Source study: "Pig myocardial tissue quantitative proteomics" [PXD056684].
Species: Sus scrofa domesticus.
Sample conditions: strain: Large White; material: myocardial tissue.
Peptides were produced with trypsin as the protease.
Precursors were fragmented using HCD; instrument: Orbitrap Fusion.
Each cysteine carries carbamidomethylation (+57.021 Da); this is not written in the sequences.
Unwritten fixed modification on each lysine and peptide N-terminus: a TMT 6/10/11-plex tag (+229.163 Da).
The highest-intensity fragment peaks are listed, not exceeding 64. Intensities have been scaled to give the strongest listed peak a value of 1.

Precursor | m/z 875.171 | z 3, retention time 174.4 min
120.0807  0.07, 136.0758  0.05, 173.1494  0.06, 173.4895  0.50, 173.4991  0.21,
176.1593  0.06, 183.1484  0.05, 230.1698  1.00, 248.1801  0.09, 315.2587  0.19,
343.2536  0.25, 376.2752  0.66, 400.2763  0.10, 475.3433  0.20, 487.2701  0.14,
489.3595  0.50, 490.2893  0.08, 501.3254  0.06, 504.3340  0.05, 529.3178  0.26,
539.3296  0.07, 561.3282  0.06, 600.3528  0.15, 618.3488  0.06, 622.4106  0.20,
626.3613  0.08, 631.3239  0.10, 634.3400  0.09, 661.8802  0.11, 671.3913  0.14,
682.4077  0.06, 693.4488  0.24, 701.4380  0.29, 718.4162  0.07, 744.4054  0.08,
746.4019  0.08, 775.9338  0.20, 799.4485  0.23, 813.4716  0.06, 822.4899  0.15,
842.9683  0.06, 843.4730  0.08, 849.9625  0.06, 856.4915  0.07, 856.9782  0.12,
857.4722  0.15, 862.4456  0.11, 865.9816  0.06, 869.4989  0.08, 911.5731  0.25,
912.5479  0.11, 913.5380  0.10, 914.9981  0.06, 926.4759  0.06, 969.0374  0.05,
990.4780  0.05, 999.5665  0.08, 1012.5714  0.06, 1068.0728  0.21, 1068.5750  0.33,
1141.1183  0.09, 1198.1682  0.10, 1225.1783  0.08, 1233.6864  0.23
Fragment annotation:
376.2752  y1
489.3595  y2
701.4380  y4
911.5731  y6
856.4915  y13(2+)
1012.5714  y16(2+)
1141.1183  y19(2+)
343.2536  b1
400.2763  b2
529.3178  b3
600.3528  b4
671.3913  b5
799.4485  b6
999.5665  b8
1068.0728  b18(2+)
315.2587  a1
501.3254  a3
869.4989  parent-17(3+)
230.1698  cleaved tag
1068.5750  b18(2+)+i
Match: LGEAAQLSCQIVGRPLPDIK
ID confidence: 0.99
Competing matches: none found
PTMs: only the fixed ones
Elemental formula: C110[13C]8H201N29[15N]2O33S
Theoretical neutral mass: 2622.4933 Da
Intensity explained: 51%
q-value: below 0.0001
Measured neutral mass: 2622.491 Da